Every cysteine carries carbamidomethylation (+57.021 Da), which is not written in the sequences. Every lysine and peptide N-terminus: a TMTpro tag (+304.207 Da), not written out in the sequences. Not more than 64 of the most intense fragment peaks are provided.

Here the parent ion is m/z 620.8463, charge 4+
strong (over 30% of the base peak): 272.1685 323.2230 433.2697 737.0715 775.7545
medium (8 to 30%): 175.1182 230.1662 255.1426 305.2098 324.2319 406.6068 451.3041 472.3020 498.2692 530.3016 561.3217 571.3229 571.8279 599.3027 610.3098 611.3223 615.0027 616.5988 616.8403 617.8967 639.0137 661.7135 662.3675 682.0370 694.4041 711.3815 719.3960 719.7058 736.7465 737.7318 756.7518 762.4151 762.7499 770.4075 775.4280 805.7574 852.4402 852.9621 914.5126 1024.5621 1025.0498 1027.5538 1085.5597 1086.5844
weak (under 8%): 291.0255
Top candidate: QPNQPLRPADKEPEPR
Assignment confidence: high, 90%
Modifications: only the fixed ones | Formula: C96[13C]14H180N28[15N]4O32 | Calculated mass: 2479.3793 Da | Explained intensity: 38% | Bonds covered: 5 of 15 | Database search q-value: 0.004 | Source protein: RNA-binding protein 6 (RBM6, P78332) | Location: 590-605
Fragment annotation: 175.1182 = y1+, 255.1426 = y2-NH3+, 272.1685 = y2+, 305.2098 = tag ion, 433.2697 = b1+, 498.2692 = y4+, 530.3016 = y6++, 561.3217 = b7-NH3++, 616.5988 = p-NH3++++, 661.7135 = b12+++, 711.3815 = b10++, 737.0715 = b14+++, 852.4402 = b5-NH3+, 1024.5621 = y15++

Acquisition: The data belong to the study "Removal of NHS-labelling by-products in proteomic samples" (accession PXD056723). Species in the dataset: Homo sapiens and Bos taurus. Experimental condition: strain: Expi293; material: cell line tryptic peptides; treatment: Tris quench. Enzymatic digestion was performed using trypsin. Instrument: Orbitrap Ascend, HCD.